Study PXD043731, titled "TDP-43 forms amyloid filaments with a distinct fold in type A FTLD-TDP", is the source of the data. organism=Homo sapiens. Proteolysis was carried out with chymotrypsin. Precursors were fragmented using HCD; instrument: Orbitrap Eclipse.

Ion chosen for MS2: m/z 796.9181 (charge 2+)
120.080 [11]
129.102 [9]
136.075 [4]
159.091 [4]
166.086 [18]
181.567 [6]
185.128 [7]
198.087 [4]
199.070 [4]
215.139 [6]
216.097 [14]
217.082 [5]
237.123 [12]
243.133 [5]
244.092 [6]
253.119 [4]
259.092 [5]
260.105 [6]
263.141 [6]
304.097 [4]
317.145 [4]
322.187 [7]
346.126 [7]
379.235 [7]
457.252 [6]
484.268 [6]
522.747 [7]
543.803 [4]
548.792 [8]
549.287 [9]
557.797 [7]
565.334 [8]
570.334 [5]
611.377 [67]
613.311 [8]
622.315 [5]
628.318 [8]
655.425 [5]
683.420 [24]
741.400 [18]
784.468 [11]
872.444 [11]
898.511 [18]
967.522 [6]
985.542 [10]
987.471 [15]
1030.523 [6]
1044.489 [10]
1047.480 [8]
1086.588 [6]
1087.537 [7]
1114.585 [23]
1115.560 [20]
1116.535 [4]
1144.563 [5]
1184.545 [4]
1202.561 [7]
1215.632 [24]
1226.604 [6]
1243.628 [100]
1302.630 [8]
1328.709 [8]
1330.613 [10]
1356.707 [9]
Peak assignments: y_1 = 166.086; y_2 = 237.123; b_4 = 457.252; b_5 = 570.334; b_6 = 683.420; b_7 = 784.468; b_8 = 898.511; b_9 = 985.542; b_10 = 1114.585; b_10²⁺ = 557.797; b_11 = 1243.628; b_11²⁺ = 622.315; b_12 = 1356.707; b_9-H2O²⁺ = 484.268; b_10-H2O²⁺ = 548.792; b_10-NH3²⁺ = 549.287; b_11-NH3 = 1226.604; b_11-H2O²⁺ = 613.311; a_6 = 655.425; a_10 = 1086.588; a_11 = 1215.632; a_12 = 1328.709; int IA = 185.128; int TN-H2O = 198.087; int SE-H2O = 199.070; int IT = 215.139; int TN = 216.097; int SE = 217.082; int EI = 243.133; int EE = 259.092; int SEE = 346.126; imm. F = 120.080
Proposed peptide: VNSRLITNSEEIAF (confidence 99%)
PTMs: none; Elemental formula: C69H113N19O24; Calculated monoisotopic mass: 1591.8206 Da; Error: +0.7 ppm; Explained intensity: 57%; Backbone bonds with an ion: 10 of 13; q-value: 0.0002; Species: Homo sapiens; Precursor neutral mass: 1591.822 Da; Order not shown by the fragments: V1-R4